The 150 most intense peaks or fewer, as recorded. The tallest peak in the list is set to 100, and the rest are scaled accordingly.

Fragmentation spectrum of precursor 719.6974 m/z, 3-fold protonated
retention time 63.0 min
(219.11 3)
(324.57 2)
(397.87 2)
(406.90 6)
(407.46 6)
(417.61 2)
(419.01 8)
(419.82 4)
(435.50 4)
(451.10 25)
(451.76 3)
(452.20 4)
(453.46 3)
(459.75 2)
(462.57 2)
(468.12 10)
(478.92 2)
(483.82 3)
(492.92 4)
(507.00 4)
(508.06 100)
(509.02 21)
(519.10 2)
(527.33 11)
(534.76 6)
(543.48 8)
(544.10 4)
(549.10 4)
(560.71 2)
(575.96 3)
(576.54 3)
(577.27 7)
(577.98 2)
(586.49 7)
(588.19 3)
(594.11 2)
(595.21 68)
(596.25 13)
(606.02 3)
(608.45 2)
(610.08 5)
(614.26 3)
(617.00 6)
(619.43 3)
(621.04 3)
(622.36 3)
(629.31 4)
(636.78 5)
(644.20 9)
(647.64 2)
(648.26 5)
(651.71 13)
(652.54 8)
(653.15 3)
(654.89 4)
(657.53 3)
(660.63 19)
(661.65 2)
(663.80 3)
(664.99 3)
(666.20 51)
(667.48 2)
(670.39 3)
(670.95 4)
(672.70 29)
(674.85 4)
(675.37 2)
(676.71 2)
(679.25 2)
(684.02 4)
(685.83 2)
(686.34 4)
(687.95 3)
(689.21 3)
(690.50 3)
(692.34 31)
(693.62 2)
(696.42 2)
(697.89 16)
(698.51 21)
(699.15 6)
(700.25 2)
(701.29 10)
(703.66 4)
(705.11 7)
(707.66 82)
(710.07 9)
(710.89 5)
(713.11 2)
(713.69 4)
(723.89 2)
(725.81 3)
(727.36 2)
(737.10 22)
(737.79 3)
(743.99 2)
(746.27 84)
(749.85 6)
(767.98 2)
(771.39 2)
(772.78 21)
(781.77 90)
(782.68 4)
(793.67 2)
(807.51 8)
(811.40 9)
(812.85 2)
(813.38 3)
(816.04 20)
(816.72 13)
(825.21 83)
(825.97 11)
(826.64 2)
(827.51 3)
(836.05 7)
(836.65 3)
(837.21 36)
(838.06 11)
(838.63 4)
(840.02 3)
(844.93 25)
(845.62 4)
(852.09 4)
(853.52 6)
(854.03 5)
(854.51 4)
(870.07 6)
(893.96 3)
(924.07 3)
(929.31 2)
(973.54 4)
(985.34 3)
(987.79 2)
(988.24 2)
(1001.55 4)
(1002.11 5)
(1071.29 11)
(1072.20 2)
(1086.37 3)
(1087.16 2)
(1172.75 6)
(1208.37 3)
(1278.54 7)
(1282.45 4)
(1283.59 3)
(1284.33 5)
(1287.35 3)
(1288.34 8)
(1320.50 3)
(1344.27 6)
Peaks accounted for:
451.10,y(1)
468.12,b(1)
508.06,y(2)
509.02,y(2) isotope
543.48,y(8) 2+
595.21,y(3)
644.20,b(8) 2+
651.71,y(10)-H2O 2+
660.63,y(10) 2+
666.20,y(4)
672.70,b(9) 2+
737.10,b(10)-H2O 2+
746.27,b(10) 2+
781.77,b(11) 2+ or y(12) 2+
813.38,y(5)
816.04,b(12)-H2O 2+
825.21,b(12) 2+
837.21,b(4)
838.06,b(4) isotope
844.93,b(13)-H2O 2+ or y(13) 2+
985.34,y(7)
1071.29,b(6)
1072.20,b(6) isotope
1086.37,y(8)
1287.35,b(8)
1320.50,y(10)
Proposed sequence: (+304.21)-YQQISM(+15.99)TDGM(+15.99)ASGK(+304.21)
Match probability: 99%
Theoretical neutral mass: 2156.0739 Da
Precursor mass error: -1.6 ppm
Measured neutral mass: 2156.070 Da
Order taken from the database: Q2-I4, S5-M6

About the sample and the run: In terms of species, the sample is from Bacillus phage SPO1. Sample conditions: material: phage-infected cell lysate; extract: soluble protein after heat treatment (PISA); multiplexed conditions: buffer control, 3′3′-cGAMP 200 µM, 3′3′-cGG 200 µM; heat gradient 48–58 °C. The digestion used trypsin. Peptides were fragmented with CID and the spectra were recorded on Orbitrap Eclipse. Fragment masses are of low resolution, good to about 0.5 m/z.